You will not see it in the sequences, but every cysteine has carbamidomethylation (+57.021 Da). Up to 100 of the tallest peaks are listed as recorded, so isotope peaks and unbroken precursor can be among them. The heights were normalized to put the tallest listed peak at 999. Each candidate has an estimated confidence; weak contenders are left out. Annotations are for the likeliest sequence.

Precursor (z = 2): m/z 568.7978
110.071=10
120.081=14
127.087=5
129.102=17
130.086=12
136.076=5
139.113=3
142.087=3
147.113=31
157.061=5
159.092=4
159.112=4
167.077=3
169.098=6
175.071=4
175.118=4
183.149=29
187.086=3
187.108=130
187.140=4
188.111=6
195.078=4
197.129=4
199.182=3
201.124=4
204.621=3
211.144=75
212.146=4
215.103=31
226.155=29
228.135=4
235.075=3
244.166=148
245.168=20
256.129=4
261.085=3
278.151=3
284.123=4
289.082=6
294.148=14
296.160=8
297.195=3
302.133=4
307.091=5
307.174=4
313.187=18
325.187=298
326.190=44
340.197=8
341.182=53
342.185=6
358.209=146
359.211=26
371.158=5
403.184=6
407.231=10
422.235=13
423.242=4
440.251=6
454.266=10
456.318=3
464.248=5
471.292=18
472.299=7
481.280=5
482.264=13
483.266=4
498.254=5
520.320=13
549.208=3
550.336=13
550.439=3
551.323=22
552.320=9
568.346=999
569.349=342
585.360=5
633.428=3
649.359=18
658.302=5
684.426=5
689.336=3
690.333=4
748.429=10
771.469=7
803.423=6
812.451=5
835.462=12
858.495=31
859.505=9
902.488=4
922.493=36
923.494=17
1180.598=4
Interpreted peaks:
- 147.113: y1 +K
- 294.148: y2 +M(+15.99)
- 407.231: y3 +L
- 520.320: y4 +L
- 649.359: y5 +E
- 325.187: y5++
- 748.429: y6 +V
- 835.462: y7 +S
- 922.493: y8 +S
- 215.103: b2 +DV
- 302.133: b3 +S
- 129.102: y1-H2O
- 130.086: y1-NH3
- 456.318: y4-CH4SO
- 585.360: y5-CH4SO
- 684.426: y6-CH4SO
- 858.495: y8-CH4SO
- 284.123: b3-H2O
- 371.158: b4-H2O
- 187.108: a2
- 157.061: internal SS-H2O
- 175.071: internal SS
- 403.184: internal SSVE
- 188.111: a2 isotope
- 859.505: y8-CH4SO isotope
- 923.494: y8 isotope
Possible sequences:
1. DVSSVELLM(+15.99)K [very high]
PTMs: oxidation on M9; Formula: C48H85N11O18S; Calculated monoisotopic mass: 1135.5795 Da; Mass error: +1.4 ppm; Matched intensity: 25%; Bonds covered: 8 of 9; Protein match: Spectrin beta chain, erythrocytic (SPTB, P11277); Precursor neutral mass: 1135.581 Da

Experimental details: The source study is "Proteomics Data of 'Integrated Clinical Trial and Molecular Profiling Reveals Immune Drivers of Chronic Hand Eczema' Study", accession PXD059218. Sampled organism(s): Homo sapiens. Protease: trypsin. The measurements used Orbitrap Exploris 480 as the mass spectrometer and HCD for fragmentation.